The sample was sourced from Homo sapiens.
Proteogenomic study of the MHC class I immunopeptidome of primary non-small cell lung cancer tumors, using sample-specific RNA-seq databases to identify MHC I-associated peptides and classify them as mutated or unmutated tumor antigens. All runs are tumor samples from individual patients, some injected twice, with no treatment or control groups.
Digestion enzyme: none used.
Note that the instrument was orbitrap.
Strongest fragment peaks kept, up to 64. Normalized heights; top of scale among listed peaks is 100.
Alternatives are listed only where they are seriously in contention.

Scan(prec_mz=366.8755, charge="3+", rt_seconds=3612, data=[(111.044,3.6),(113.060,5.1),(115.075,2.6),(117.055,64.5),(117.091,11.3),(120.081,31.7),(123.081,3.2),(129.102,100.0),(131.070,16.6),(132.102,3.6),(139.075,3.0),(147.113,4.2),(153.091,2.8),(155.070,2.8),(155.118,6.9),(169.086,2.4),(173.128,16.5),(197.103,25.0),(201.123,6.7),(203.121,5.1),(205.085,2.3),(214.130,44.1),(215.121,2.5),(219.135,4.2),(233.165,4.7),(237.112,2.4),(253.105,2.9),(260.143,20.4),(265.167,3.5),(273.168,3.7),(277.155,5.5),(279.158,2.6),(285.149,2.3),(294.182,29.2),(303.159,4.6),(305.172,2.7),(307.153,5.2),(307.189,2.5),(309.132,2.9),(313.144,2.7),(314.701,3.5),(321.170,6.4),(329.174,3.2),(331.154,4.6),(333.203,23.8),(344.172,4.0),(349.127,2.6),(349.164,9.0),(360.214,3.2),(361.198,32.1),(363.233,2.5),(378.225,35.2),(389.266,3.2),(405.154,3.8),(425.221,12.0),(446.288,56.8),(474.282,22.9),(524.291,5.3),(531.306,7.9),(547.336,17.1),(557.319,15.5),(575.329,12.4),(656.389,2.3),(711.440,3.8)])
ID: GRFITVMKF (99%)
Elemental formula: C52H83N13O11S | Precursor mass error: -0.8 ppm | Intensity explained: 45% | Cleavages seen: 6 of 8 | Protein: Ribosome biogenesis protein BMS1 homolog (BMS1, Q14692) | Location: 236-244 | Order not shown by the fragments: G1-R2, K8-F9
Assignments: 120.08 is imm. F | 197.10 is b2-NH3 | 214.13 is b2 | 277.16 is y2-NH3 | 294.18 is y2 | 333.20 is a3 | 344.17 is b3-NH3 | 361.20 is b3 | 425.22 is y3 | 446.29 is a4 | 474.28 is b4 | 524.29 is y4 | 547.34 is a5 | 557.32 is b5-H2O | 575.33 is b5 | 656.39 is b6-H2O